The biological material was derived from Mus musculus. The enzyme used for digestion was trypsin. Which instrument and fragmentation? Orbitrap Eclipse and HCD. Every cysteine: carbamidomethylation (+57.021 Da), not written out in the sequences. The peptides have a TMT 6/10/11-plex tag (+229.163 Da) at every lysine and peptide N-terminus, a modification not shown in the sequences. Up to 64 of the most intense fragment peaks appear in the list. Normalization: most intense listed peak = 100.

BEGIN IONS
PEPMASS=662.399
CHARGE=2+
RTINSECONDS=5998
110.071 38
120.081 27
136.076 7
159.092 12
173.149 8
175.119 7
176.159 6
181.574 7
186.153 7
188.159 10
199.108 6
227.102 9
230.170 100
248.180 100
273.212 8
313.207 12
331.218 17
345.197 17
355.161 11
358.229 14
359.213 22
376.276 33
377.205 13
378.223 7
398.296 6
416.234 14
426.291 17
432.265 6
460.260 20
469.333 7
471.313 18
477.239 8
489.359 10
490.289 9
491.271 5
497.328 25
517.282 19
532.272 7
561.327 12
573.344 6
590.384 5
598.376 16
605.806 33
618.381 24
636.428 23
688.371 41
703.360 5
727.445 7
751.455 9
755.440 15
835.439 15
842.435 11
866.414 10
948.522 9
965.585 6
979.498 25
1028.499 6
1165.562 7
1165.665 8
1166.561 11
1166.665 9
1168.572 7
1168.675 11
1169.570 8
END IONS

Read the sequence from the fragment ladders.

Precursor record: m/z 662.399 | charge 2+ | neutral mass 1322.783 Da.

Series: y; read from: C-terminus; start: water plus a proton (19.018):
y1 376.276: +357.258 = K(+229.16)
y2 489.359: +113.083 = L/I
y3 636.428: +147.069 = F
y4 751.455: +115.027 = D
y6 965.585: +214.130 = possibly L/I + T (order not shown)
The gap from the last y ion to the whole peptide (MH+) is 358.21, which corresponds to E with the terminal +229.16

Starting from a proton (1.007), the b series reads from the N-terminus:
b1 359.213: +358.206 = E with the terminal +229.16
b2 460.260: +101.047 = T
b3 573.344: +113.084 = L/I
b4 688.371: +115.027 = D
b5 835.439: +147.068 = F
b6 948.522: +113.083 = L/I
Between the last b ion and the whole peptide (MH+ - H2O): 357.26 = K(+229.16)

The match is ETIDFLK (calculated mass 1322.785 Da). Note that the steps do not separate L from I.

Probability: 99%
Explained peaks:
y1: 376.276
y2: 489.359
y3: 636.428
y4: 751.455
y6: 965.585
b1: 359.213
b2: 460.260
b3: 573.344
b4: 688.371
b5: 835.439
b6: 948.522
a1: 331.218
a2: 432.265
F immonium: 120.081
intact tag: 230.170